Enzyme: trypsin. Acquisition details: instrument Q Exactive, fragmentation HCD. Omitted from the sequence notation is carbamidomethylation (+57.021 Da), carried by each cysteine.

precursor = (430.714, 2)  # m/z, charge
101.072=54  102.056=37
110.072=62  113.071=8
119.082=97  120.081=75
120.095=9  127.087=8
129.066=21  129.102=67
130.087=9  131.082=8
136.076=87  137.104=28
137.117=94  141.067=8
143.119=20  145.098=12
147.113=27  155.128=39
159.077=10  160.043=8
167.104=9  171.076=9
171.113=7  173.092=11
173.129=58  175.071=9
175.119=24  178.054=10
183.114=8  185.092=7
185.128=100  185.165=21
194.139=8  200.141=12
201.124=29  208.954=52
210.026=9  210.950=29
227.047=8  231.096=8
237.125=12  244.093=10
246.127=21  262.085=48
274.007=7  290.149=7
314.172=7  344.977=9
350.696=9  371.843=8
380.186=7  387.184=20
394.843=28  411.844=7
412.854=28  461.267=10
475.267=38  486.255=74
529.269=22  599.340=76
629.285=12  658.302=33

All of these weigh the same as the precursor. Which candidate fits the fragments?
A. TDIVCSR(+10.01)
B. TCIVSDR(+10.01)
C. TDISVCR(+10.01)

Selected: B, TCIVSDR(+10.01).

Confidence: near certain
Peak annotations: y1 (185.128) | b2 (262.085) | y6(2+) (380.186) | y3 (387.184) | y4 (486.255) | y5 (599.340)